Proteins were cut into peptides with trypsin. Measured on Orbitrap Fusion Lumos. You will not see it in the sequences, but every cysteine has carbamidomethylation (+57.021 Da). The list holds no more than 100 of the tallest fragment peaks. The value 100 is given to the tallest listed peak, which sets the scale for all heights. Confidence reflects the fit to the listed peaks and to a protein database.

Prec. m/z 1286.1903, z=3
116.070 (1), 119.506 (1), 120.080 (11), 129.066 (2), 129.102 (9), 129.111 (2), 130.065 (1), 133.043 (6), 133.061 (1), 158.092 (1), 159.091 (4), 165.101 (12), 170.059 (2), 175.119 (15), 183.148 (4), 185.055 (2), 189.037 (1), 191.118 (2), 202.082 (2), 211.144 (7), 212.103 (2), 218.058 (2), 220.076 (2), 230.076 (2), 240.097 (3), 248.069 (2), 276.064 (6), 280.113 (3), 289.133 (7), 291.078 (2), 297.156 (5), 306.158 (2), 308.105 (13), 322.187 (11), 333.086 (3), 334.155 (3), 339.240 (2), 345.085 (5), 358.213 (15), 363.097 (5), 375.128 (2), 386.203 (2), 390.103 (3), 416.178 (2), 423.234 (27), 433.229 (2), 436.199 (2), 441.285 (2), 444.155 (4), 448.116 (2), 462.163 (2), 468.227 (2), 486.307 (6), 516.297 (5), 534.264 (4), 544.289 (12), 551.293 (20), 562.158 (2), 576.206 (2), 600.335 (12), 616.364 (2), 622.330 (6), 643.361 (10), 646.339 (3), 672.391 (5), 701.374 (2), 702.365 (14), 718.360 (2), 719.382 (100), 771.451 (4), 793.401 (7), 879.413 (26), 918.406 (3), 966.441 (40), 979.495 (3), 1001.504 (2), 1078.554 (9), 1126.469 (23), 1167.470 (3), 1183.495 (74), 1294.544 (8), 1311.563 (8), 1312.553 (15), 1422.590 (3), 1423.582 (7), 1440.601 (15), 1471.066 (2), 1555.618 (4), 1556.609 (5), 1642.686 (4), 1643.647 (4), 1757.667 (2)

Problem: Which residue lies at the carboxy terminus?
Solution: That is arginine (R).

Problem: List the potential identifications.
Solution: FCKPLFWVCDSVNDCGDNSDEQGCSCPAQTFR
How sure: high

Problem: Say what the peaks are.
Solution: y6 at 719.382, y10 at 1183.495, y8 at 966.441, y3 at 423.234, y7 at 879.413, y9 at 1126.469, y4 at 551.293, int. PLF at 358.213, y1 at 175.119, y12 at 1440.601, y6-NH3 at 702.365, b2 at 308.105, int. PLFW at 544.289, y2 at 322.187, immonium F at 120.080, int. PLFWV at 643.361, b8 at 1078.554, y11-NH3 at 1294.544, y11 at 1311.563, int. PL at 211.144, b6 at 793.401, y12-NH3 at 1423.582, int. CK at 289.133, immonium C(cam) at 133.043, y5 at 622.330, int. CD at 276.064, int. KPLF at 486.307, y13 13C at 1556.609, int. CDS-H2O at 345.085, int. PAQ at 297.156, int. CDS at 363.097, y14 at 1642.686, y4-NH3 at 534.264, int. PL-CO at 183.148, immonium W at 159.091, y13 at 1555.618, int. FW at 334.155, int. DCG at 333.086, b7 at 979.495, a2 at 280.113, b5 at 646.339, y12-H2O at 1422.590, int. KPL at 339.240, b3 at 436.199, int. FW-CO at 306.158, int. CG at 218.058, int. CS at 248.069, y6-H2O at 701.374, int. ND at 230.076, int. VCDS at 462.163, int. DSVN at 416.178, int. DCGD at 448.116, int. NS at 202.082, int. CS-CO at 220.076, y1-NH3 at 158.092

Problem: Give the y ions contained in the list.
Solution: y1, y2, y3, y4, y5, y6, y7, y8, y9, y10, y11, y12, y13 and y14.